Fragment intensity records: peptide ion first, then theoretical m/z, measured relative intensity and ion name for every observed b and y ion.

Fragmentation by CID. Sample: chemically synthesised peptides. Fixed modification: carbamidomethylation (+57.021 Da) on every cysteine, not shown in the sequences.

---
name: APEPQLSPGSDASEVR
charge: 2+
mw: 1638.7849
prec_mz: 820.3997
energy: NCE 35
mz_values: [274.187, 298.140, 410.693, 459.220, 490.262, 523.251, 561.299, 636.335, 671.833, 676.326, 723.367, 736.355, 763.358, 784.881, 917.432, 1004.464, 1079.500, 1117.548, 1245.607, 1342.660, 1366.612, 1465.681, 1471.702]
intensity_values: [5, 3, 3, 1, 2, 3, 17, 12, 81, 3, 11, 3, 2, 7, 100, 55, 9, 23, 2, 20, 4, 1, 3]
ann: ["y2", "b3", "y8^2", "y9^2", "y4", "b5", "y5", "b6", "y13^2", "y6", "b7", "y14^2", "y7", "y15^2", "y9", "y10", "b11", "y11", "y12", "y13", "b14", "b15", "y14"]

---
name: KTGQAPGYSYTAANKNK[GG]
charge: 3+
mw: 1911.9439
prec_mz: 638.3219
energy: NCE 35
mz_values: [230.150, 243.637, 261.156, 287.171, 344.690, 375.199, 380.209, 402.206, 415.230, 430.733, 445.722, 486.267, 503.294, 512.265, 527.254, 555.781, 577.777, 583.320, 613.296, 617.337, 640.341, 648.815, 688.374, 705.836, 714.349, 749.868, 759.411, 769.884, 803.405, 826.905, 842.408, 860.458, 890.437, 892.932, 1023.522, 1053.500, 1110.554, 1154.548, 1225.585, 1296.622, 1410.665]
intensity_values: [1, 2, 17, 3, 5, 15, 8, 2, 6, 16, 4, 44, 25, 10, 8, 6, 30, 3, 23, 73, 2, 4, 100, 14, 20, 4, 59, 17, 15, 45, 7, 33, 21, 20, 3, 19, 2, 6, 2, 2, 1]
ann: ["b2", "b5^2", "y1", "b3", "y5^2", "y2", "y6^2", "b8^2", "b4", "y7^2", "b9^2", "b5", "y3", "y8^2", "b10^2", "y9^2", "b11^2", "b6", "b12^2", "y4", "b7", "b13^2", "y5", "b14^2", "y12^2", "y13^2", "y6", "b15^2", "b8", "b16^2", "y15^2", "y7", "b9", "y16^2", "y8", "b10", "y9", "b11", "b12", "b13", "b14"]

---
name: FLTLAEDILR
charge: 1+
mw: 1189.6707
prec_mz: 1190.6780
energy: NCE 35
mz_values: [362.207, 401.287, 475.292, 516.314, 546.329, 645.357, 675.371, 716.394, 790.398, 829.478, 903.482, 930.525, 1016.566, 1043.609]
intensity_values: [1, 100, 4, 57, 3, 3, 13, 14, 38, 22, 24, 33, 8, 9]
ann: ["b3", "y3", "b4", "y4", "b5", "y5", "b6", "y6", "b7", "y7", "b8", "y8", "b9", "y9"]

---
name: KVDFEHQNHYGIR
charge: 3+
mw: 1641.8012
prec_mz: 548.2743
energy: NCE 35
mz_values: [175.119, 228.171, 288.203, 323.177, 343.198, 345.224, 380.198, 442.717, 444.228, 490.266, 499.738, 508.288, 512.757, 568.268, 577.279, 645.347, 649.799, 650.813, 678.310, 708.326, 756.367, 757.860, 759.390, 884.426, 887.448]
intensity_values: [1, 2, 6, 1, 3, 2, 2, 2, 2, 1, 4, 8, 13, 4, 1, 4, 3, 15, 100, 48, 5, 48, 12, 1, 2]
ann: ["y1", "b2", "y2", "y5^2", "b3", "y3", "y6^2", "b7^2", "y7^2", "b4", "b8^2", "y4", "y8^2", "b9^2", "y9^2", "y5", "b10^2", "y10^2", "b11^2", "y11^2", "b6", "y12^2", "y6", "b7", "y7"]

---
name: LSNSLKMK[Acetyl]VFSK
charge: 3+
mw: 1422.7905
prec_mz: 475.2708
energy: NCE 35
mz_values: [147.113, 201.123, 234.145, 240.644, 322.192, 325.697, 381.213, 391.217, 402.198, 455.265, 480.282, 511.807, 515.282, 522.299, 555.323, 595.834, 612.344, 639.350, 643.377, 650.387, 655.860, 781.428, 944.523, 1043.592]
intensity_values: [6, 4, 16, 3, 37, 2, 35, 48, 5, 6, 16, 12, 4, 17, 2, 16, 29, 9, 19, 2, 13, 100, 2, 1]
ann: ["y1", "b2", "y2", "y4^2", "b6^2", "y5^2", "y3", "y6^2", "b4", "y7^2", "y4", "y8^2", "b5", "b9^2", "y9^2", "b10^2", "y10^2", "b11^2", "b6", "y5", "y11^2", "y6", "b8", "b9"]

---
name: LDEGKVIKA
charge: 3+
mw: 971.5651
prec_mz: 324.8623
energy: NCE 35
mz_values: [215.655, 218.150, 229.118, 308.213, 331.234, 358.161, 372.734, 430.302, 615.419, 642.346]
intensity_values: [3, 1, 7, 9, 2, 1, 15, 100, 1, 1]
ann: ["y4^2", "y2", "b2", "y6^2", "y3", "b3", "y7^2", "y4", "y6", "b6"]

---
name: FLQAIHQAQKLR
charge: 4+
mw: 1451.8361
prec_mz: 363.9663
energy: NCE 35
mz_values: [261.160, 288.203, 294.175, 331.870, 355.703, 372.230, 398.235, 416.298, 435.930, 440.759, 460.255, 497.301, 532.820, 596.849]
intensity_values: [22, 3, 6, 3, 22, 6, 88, 3, 100, 22, 3, 12, 31, 3]
ann: ["b2", "y2", "y7^3", "y8^3", "b6^2", "y6^2", "y10^3", "y3", "y11^3", "y7^2", "b4", "y8^2", "y9^2", "y10^2"]

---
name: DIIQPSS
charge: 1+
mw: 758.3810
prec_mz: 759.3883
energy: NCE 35
mz_values: [229.118, 290.135, 342.202, 418.193, 470.261, 531.277, 567.314, 644.361, 654.346]
intensity_values: [15, 36, 51, 21, 100, 20, 7, 2, 20]
ann: ["b2", "y3", "b3", "y4", "b4", "y5", "b5", "y6", "b6"]

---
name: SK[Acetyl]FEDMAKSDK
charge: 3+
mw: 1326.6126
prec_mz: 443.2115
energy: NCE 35
mz_values: [147.113, 258.145, 340.176, 349.172, 397.689, 405.213, 426.184, 462.211, 477.267, 534.256, 535.745, 548.304, 591.261, 620.798, 649.283, 794.371]
intensity_values: [1, 14, 8, 3, 5, 4, 3, 4, 1, 2, 100, 4, 5, 4, 3, 2]
ann: ["y1", "b2", "y6^2", "y3", "y7^2", "b3", "b7^2", "y8^2", "y4", "b4", "y9^2", "y5", "b10^2", "y10^2", "b5", "y7"]

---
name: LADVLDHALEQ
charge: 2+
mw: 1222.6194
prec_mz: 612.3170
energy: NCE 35
mz_values: [185.128, 276.119, 300.155, 389.203, 399.224, 460.240, 474.761, 512.308, 520.256, 539.282, 555.775, 597.299, 627.335, 712.326, 764.394, 825.410, 835.431, 924.479, 948.515, 1039.505, 1077.557, 1110.543]
intensity_values: [1, 16, 5, 2, 4, 4, 2, 6, 3, 12, 3, 3, 1, 10, 4, 15, 9, 3, 100, 9, 82, 1]
ann: ["b2", "y2", "b3", "y3", "b4", "y4", "b9^2", "b5", "y9^2", "b10^2", "y10^2", "y5", "b6", "y6", "b7", "y7", "b8", "y8", "b9", "y9", "b10", "y10"]

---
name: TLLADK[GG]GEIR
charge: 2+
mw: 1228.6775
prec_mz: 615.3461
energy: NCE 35
mz_values: [175.119, 215.139, 288.203, 328.223, 358.706, 399.260, 416.220, 417.246, 451.738, 471.748, 474.267, 508.280, 514.287, 528.290, 564.822, 716.405, 756.425, 813.446, 831.432, 902.469, 942.489, 1015.553, 1055.573]
intensity_values: [2, 15, 16, 12, 2, 5, 5, 4, 8, 1, 24, 100, 9, 2, 6, 20, 10, 3, 31, 47, 10, 28, 7]
ann: ["y1", "b2", "y2", "b3", "y5^2", "b4", "y6^2", "y3", "y7^2", "b8^2", "y4", "y8^2", "b5", "b9^2", "y9^2", "y5", "b6", "b7", "y6", "y7", "b8", "y8", "b9"]

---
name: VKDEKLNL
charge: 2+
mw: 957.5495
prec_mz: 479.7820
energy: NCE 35
mz_values: [228.171, 246.145, 343.198, 357.213, 359.229, 414.235, 430.248, 487.324, 600.335, 616.366, 713.419, 731.393, 827.462, 859.488]
intensity_values: [19, 4, 7, 2, 2, 12, 63, 5, 9, 14, 11, 100, 3, 3]
ann: ["b2", "y2", "b3", "b6^2", "y3", "b7^2", "y7^2", "y4", "b5", "y5", "b6", "y6", "b7", "y7"]

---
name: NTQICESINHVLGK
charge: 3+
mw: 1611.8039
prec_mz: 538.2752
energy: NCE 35
mz_values: [216.098, 344.156, 434.256, 457.241, 498.777, 578.793, 635.335, 667.389, 699.364, 746.314, 749.888]
intensity_values: [9, 3, 9, 3, 3, 34, 38, 3, 100, 3, 6]
ann: ["b2", "b3", "y8^2", "b4", "y9^2", "y10^2", "y11^2", "y6", "y12^2", "b6", "y13^2"]

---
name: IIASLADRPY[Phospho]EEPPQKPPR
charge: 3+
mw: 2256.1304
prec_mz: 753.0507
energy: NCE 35
mz_values: [227.175, 272.172, 298.213, 361.719, 369.224, 385.245, 410.245, 474.767, 497.319, 498.329, 539.288, 569.366, 625.378, 655.313, 660.803, 684.393, 709.329, 719.834, 722.431, 768.361, 787.380, 819.484, 840.494, 844.893, 880.412, 937.547, 944.964, 948.526, 980.470, 993.490, 1015.988, 1072.530, 1309.619, 1438.661]
intensity_values: [3, 1, 1, 5, 10, 2, 37, 2, 6, 3, 2, 1, 4, 3, 2, 4, 4, 2, 9, 1, 16, 8, 3, 8, 22, 9, 5, 1, 20, 1, 100, 5, 5, 14]
ann: ["b2", "y2", "b3", "y6^2", "y3", "b4", "y7^2", "y8^2", "y4", "b5", "y9^2", "b6", "y5", "b11^2", "y10^2", "b7", "y11^2", "b12^2", "y6", "b13^2", "y12^2", "y7", "b8", "y13^2", "y14^2", "b9", "b16^2", "y8", "y16^2", "b17^2", "y17^2", "y18^2", "b11", "b12"]